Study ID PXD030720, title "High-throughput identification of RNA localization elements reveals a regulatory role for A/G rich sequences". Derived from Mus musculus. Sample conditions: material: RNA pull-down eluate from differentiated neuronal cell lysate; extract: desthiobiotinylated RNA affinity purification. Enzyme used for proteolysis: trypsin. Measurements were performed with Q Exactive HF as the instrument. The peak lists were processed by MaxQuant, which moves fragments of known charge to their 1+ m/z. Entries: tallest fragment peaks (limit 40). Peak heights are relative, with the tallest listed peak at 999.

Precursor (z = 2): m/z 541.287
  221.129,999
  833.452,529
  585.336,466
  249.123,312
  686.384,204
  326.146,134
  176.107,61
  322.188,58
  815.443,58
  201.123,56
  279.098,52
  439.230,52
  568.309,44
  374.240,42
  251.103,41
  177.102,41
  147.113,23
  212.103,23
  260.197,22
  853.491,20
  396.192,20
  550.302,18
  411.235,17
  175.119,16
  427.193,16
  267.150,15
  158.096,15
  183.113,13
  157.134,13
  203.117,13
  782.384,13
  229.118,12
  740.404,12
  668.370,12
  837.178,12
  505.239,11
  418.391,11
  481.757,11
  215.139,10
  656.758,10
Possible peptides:
1. TFFTPNNIK, firm
Molecular formula: C51H76N12O14; Order not fixed by the main ion series: T1-F2, P5-N6
Fragment matches:
m/z 221.13: a2+
m/z 833.45: y7+
m/z 585.34: y5+
m/z 249.12: b2+
m/z 686.38: y6+
m/z 326.15: PNN internal
m/z 815.44: y7-H2O+
m/z 439.23: PNNI internal
m/z 568.31: y5-NH3+
m/z 374.24: y3+
m/z 147.11: y1+
m/z 212.10: PN internal
m/z 260.20: y2+
m/z 396.19: b3+
m/z 427.19: TPNN internal
m/z 668.37: y6-H2O+
m/z 481.76: y8-H2O++